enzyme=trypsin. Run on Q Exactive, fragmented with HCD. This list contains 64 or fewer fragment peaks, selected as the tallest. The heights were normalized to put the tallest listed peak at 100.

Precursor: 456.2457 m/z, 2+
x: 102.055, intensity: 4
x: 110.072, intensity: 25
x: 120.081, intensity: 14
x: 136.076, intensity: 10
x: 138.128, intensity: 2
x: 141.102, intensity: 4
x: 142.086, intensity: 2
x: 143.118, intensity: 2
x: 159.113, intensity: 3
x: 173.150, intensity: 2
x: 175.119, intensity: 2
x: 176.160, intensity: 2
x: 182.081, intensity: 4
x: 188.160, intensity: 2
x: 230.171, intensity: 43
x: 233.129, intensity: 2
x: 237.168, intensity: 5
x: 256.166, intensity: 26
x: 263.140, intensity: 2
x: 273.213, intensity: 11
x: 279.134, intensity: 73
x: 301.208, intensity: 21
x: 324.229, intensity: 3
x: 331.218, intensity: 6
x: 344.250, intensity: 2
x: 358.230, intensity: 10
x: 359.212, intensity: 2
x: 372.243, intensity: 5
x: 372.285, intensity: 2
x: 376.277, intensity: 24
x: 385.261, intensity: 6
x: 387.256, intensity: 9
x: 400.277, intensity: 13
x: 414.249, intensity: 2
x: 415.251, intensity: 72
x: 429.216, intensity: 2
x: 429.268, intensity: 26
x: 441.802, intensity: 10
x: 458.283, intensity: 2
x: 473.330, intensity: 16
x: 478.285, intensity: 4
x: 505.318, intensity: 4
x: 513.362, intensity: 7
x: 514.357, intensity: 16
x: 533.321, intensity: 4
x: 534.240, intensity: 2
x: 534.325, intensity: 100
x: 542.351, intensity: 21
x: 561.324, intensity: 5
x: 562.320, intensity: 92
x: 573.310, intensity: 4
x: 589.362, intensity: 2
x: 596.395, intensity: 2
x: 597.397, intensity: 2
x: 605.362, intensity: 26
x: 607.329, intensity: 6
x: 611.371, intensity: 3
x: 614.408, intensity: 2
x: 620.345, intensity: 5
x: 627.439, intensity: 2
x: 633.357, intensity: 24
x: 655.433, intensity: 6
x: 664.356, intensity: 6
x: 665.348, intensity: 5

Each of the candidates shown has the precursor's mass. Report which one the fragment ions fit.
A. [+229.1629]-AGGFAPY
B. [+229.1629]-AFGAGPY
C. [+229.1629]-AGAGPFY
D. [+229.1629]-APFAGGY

It is A, [+229.1629]-AGGFAPY. Matching b and y ions: 7 for A, 4 for B, 4 for C and 2 for D.

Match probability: 95%
Ion assignments: imm F 120.081 | imm Y 136.076 | y1 182.081 | tag ion 230.171 | a1 273.213 | y2 279.134 | b1 301.208 | b2 358.230 | a3 387.256 | b3 415.251 | a4 534.325 | b4 562.320 | a5 605.362 | b5 633.357